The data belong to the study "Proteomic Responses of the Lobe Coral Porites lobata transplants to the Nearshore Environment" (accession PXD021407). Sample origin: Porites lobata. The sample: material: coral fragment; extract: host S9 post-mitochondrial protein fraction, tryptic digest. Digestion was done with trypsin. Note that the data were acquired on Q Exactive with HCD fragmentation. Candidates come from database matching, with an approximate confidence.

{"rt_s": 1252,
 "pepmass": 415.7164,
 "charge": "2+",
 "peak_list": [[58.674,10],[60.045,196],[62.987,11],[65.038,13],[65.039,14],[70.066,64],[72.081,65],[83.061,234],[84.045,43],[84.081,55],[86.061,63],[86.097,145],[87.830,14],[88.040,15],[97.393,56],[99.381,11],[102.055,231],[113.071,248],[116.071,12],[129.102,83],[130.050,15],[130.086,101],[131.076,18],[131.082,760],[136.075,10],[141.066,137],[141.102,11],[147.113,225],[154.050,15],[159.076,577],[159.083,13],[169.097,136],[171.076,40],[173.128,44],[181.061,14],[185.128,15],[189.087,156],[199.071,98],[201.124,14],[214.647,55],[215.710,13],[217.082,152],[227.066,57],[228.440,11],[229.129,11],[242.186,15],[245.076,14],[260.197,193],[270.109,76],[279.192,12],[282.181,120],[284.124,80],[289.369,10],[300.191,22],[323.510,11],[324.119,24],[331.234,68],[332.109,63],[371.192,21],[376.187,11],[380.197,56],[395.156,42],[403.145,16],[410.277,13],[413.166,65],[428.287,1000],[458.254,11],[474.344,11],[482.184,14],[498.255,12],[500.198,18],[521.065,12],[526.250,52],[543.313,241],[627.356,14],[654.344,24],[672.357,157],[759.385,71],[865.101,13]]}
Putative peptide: ASEDPALK - near certain, 99%
Monoisotopic mass: 829.4181 Da
Peak assignments: y1 = 147.113 | y2 = 260.197 | y3 = 331.234 | y4 = 428.287 | y4 2+ = 214.647 | y5 = 543.313 | y6 = 672.357 | y7 = 759.385 | y7 2+ = 380.197 | b2 = 159.076 | b4 = 403.145 | b5 = 500.198 | y1-H2O = 129.102 | y1-NH3 = 130.086 | y2-H2O = 242.186 | y4-H2O = 410.277 | y6-H2O = 654.344 | y7-H2O 2+ = 371.192 | b2-H2O = 141.066 | b3-H2O = 270.109 | b5-H2O = 482.184 | a2 = 131.082 | internal PA-CO = 141.102 | internal PA = 169.097 | internal AL = 185.128 | internal SE-CO = 189.087 | internal SE-H2O = 199.071 | internal SE = 217.082 | internal ED-H2O = 227.066 | internal ED = 245.076 | internal PAL = 282.181 | internal DPA = 284.124 | internal SED = 332.109 | internal EDPA = 413.166 | Imm-S = 60.045 | Imm-P = 70.066 | Imm-E-H2O = 84.045 | Imm-K-NH3 = 84.081 | Imm-L/I = 86.097 | Imm-D = 88.040 | Imm-E = 102.055